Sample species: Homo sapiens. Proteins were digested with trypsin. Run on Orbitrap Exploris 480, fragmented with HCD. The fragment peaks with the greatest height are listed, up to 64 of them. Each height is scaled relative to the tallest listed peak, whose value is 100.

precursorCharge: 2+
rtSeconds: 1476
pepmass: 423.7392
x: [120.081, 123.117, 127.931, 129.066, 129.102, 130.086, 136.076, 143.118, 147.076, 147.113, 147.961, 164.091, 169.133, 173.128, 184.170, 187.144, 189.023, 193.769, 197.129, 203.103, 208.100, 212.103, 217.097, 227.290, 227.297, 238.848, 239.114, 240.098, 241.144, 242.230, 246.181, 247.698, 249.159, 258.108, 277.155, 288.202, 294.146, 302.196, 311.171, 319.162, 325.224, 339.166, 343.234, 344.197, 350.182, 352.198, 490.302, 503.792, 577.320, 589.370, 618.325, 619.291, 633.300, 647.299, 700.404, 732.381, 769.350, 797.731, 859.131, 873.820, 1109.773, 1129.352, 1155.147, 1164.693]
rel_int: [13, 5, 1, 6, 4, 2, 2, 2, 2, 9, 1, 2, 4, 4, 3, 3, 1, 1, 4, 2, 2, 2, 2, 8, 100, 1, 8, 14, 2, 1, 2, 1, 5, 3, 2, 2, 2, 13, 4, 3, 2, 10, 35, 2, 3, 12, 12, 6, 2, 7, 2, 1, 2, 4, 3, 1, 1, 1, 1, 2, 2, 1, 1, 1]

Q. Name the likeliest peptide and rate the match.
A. EQVFPVK [0.98]

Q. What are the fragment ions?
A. Imm-F at 120.08, y1-H2O at 129.10, y1-NH3 at 130.09, y1 at 147.11, b2-H2O at 240.10, y2 at 246.18, b2 at 258.11, y3-H2O at 325.22, b3-H2O at 339.17, y3 at 343.23, internal-VFP at 344.20, y4 at 490.30, y5 at 589.37, y6-NH3 at 700.40

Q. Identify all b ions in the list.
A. b2.